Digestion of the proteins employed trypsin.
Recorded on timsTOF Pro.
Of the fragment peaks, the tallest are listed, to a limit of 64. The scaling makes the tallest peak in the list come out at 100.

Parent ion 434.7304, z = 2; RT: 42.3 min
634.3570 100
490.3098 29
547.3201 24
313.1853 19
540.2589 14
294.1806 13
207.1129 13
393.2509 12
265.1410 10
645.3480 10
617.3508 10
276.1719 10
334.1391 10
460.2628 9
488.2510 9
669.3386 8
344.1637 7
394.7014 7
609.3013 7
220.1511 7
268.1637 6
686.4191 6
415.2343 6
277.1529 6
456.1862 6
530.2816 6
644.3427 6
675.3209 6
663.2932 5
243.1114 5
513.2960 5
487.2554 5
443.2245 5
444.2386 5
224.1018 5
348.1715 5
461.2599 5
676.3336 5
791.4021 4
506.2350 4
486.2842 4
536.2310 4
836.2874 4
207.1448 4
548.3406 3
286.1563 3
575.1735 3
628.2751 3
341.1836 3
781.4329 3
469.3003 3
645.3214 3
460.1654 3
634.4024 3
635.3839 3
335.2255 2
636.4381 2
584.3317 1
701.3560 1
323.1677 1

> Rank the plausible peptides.
SFSGPVFK [99%]

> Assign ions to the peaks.
a2	207.11
y2-H2O	276.17
y2-NH3	277.15
y2	294.18
internal-SGPV	341.18
y3	393.25
y4	490.31
y5	547.32
y6	634.36
y7	781.43

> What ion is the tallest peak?
That's y6 at m/z 634.3570, in other words the last 6 residues (SGPVFK), charge 1+.

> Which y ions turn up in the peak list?
y2, y3, y4, y5, y6 and y7.

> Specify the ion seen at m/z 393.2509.
The peak at m/z 393.2509 belongs to y3, i.e. the last 3 residues (VFK), charge 1+.